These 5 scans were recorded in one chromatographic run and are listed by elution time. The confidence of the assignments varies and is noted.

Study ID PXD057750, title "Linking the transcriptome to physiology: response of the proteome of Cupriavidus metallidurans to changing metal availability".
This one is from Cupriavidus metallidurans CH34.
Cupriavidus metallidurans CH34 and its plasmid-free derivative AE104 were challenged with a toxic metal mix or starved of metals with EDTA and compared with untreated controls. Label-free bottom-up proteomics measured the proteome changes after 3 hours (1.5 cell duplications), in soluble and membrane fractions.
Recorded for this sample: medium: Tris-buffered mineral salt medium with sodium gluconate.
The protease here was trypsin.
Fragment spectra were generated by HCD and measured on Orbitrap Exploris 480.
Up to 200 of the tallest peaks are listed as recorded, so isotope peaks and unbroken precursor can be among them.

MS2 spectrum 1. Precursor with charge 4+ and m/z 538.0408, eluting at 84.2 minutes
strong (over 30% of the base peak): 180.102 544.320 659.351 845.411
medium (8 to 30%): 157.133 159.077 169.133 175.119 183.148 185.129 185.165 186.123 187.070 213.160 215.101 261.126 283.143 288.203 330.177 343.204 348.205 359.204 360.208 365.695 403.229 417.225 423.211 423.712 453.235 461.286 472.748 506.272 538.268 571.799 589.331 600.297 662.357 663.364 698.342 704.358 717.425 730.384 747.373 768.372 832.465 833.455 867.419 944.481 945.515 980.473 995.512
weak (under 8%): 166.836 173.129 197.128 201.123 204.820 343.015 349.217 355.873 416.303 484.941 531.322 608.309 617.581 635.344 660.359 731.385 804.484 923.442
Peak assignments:
| m/z | ion |
|---|---|
| 175.12 | y1 |
| 359.20 | y3 |
| 544.32 | y5 |
| 659.35 | y6 |
| 330.18 | y6++ |
| 730.38 | y7 |
| 365.70 | y7++ |
| 845.41 | y8 |
| 423.21 | y8++ |
| 944.48 | y9 |
| 472.75 | y9++ |
| 261.13 | b2 |
| 662.36 | y13-H2O++ |
| 197.13 | b2-CH4SO |
| 453.24 | b8-NH3++ |
| 348.21 | internal PLH |
| 461.29 | internal PLHI |
| 360.21 | y3 M+1 |
| 660.36 | y6 M+1 |
| 731.39 | y7 M+1 |
Suggested sequence: LM[Oxidation]PLHISNVALVDAN[Deamidated]GKPSR
Certainty: very likely

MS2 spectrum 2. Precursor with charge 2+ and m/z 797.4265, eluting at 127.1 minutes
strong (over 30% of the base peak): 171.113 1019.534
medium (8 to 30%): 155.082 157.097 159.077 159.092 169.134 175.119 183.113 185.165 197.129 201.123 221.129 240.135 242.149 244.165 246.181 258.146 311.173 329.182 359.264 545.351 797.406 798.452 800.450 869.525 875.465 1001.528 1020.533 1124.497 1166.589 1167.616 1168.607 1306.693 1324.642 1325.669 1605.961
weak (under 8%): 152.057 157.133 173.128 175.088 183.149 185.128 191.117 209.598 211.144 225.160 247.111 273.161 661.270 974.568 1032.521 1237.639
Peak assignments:
| m/z | ion |
|---|---|
| 246.18 | y2 |
| 359.26 | y3 |
| 545.35 | y4 |
| 875.47 | y7 |
| 1019.53 | y9 |
| 1166.59 | y10 |
| 1324.64 | y12 |
| 171.11 | b2 |
| 1001.53 | y9-H2O |
| 240.14 | internal VGT-H2O |
| 258.15 | internal VGT |
| 329.18 | internal AVGT |
| 159.09 | imm. W |
| 1020.53 | y9 M+1 |
Suggested sequence: VAVGTFGSGW[Oxidation]AWLVK
Certainty: likely
Other possibilities: VAVGTFGSGWAW[Oxidation]LVK (long shot)

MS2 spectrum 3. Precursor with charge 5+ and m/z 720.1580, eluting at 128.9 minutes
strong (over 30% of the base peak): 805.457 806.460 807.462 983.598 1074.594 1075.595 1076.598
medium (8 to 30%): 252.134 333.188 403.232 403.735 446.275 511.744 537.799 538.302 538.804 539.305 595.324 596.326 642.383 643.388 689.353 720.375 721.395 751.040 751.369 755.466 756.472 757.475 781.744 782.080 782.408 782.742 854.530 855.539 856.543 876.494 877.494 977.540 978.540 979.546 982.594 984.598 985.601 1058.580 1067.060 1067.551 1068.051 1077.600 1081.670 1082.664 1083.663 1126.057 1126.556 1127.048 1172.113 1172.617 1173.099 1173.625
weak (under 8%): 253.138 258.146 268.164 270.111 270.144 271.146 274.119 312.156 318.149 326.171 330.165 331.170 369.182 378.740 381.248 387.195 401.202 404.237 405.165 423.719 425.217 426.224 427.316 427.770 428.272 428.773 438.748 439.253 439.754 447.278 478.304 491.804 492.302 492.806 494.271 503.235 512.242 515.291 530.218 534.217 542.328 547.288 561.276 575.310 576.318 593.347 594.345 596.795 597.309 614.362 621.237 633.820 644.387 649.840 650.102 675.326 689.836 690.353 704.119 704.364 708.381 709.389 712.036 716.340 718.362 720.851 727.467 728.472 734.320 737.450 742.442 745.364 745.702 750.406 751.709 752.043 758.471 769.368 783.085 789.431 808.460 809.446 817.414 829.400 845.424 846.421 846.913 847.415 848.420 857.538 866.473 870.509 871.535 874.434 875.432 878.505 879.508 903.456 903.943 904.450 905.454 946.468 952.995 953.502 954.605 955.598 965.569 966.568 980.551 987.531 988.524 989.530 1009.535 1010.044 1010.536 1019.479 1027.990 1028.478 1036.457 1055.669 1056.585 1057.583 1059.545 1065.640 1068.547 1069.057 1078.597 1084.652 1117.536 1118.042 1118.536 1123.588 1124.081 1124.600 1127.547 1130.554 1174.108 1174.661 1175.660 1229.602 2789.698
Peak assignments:
| m/z | ion |
|---|---|
| 333.19 | y3 |
| 446.28 | y4 |
| 575.31 | y5 |
| 689.35 | y6 |
| 817.41 | y7 |
| 874.43 | y8 |
| 1130.55 | y11 |
| 1229.60 | y12 |
| 1027.99 | y18++ |
| 1126.06 | y20++ |
| 751.04 | y20+++ |
| 845.42 | y23+++ |
| 621.24 | b5 |
| 734.32 | b6 |
| 847.42 | b7 |
| 1019.48 | y18-NH3++ |
| 1117.54 | y20-NH3++ |
| 829.40 | b7-H2O |
| 447.28 | y4 M+1 |
| 576.32 | y5 M+1 |
| 690.35 | y6 M+1 |
| 751.37 | y20+++ M+1 |
| 751.71 | y20+++ M+2 |
| 752.04 | y20+++ M+3 |
| 848.42 | b7 M+1 |
| 875.43 | y8 M+1 |
| 1118.04 | y20-NH3++ M+1 |
| 1118.54 | y20-NH3++ M+2 |
| 1126.56 | y20++ M+1 |
| 1127.05 | y20++ M+2 |
| 1127.55 | y20++ M+3 |
Suggested sequence: SEMC[Carbamidomethyl]LILESLGIPVEVHHH[Carbamidomethyl]EVAGQGQNEIGTR
Certainty: long shot
Other possibilities: SEMC[Carbamidomethyl]LILESLGIPVEVHH[Carbamidomethyl]HEVAGQGQNEIGTR (long shot); SEMC[Carbamidomethyl]LILESLGIPVEVH[Carbamidomethyl]HHEVAGQGQNEIGTR (long shot)

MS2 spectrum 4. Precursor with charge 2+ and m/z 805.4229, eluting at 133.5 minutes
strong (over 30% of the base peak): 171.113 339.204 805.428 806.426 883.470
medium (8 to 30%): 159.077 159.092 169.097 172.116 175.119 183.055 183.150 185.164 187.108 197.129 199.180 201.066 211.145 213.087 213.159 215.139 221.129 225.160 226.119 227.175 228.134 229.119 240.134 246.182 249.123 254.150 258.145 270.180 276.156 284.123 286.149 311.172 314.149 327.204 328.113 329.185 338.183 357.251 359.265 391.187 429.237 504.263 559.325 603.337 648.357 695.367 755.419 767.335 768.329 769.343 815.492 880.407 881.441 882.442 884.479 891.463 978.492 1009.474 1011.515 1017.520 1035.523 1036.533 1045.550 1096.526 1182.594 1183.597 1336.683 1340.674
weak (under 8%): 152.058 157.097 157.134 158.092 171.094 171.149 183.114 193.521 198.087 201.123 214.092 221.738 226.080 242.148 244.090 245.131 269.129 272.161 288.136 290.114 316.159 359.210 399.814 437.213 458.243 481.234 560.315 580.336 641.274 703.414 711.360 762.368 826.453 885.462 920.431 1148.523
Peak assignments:
| m/z | ion |
|---|---|
| 246.18 | y2 |
| 359.27 | y3 |
| 891.46 | y7 |
| 978.49 | y8 |
| 1035.52 | y9 |
| 1182.59 | y10 |
| 1340.67 | y12 |
| 171.11 | b2 |
| 270.18 | b3 |
| 327.20 | b4 |
| 559.33 | y4-H2O |
| 560.32 | y4-NH3 |
| 481.23 | y8-NH3++ |
| 1017.52 | y9-H2O |
| 711.36 | y13-H2O++ |
| 228.13 | internal AVG |
| 240.13 | internal VGT-H2O |
| 258.15 | internal VGT |
| 159.09 | imm. W |
| 172.12 | b2 M+1 |
| 1036.53 | y9 M+1 |
| 1183.60 | y10 M+1 |
Suggested sequence: VAVGTFGSGWAW[Dioxidation]LVK
Certainty: toss-up
Other possibilities: VAVGTFGSGW[Dioxidation]AWLVK (long shot)

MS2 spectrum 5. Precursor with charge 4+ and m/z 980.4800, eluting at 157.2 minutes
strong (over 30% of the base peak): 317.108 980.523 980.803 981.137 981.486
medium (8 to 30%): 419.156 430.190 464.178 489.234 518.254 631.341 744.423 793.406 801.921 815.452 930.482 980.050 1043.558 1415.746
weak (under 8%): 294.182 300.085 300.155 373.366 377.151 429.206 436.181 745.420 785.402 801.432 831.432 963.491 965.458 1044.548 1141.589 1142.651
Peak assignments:
| m/z | ion |
|---|---|
| 518.25 | y4 |
| 631.34 | y5 |
| 744.42 | y6 |
| 815.45 | y7 |
| 930.48 | y8 |
| 1043.56 | y9 |
| 1142.65 | y10 |
| 1415.75 | y13 |
| 1141.59 | y21++ |
| 317.11 | b3 |
| 464.18 | b4 |
| 429.21 | y3-H2O |
| 430.19 | y3-NH3 |
| 300.09 | b3-NH3 |
| 436.18 | a4 |
| 300.16 | internal LDA |
| 745.42 | y6 M+1 |
Suggested sequence: SNDFLFTSESVSEGHPDKVADQISDAVLDAILAQDK[Carbamidomethyl]
Certainty: long shot
Other possibilities: SNDFLFTSESVSEGHPDKVADQISDAVLDAILAQD[Carbamidomethyl]K (long shot)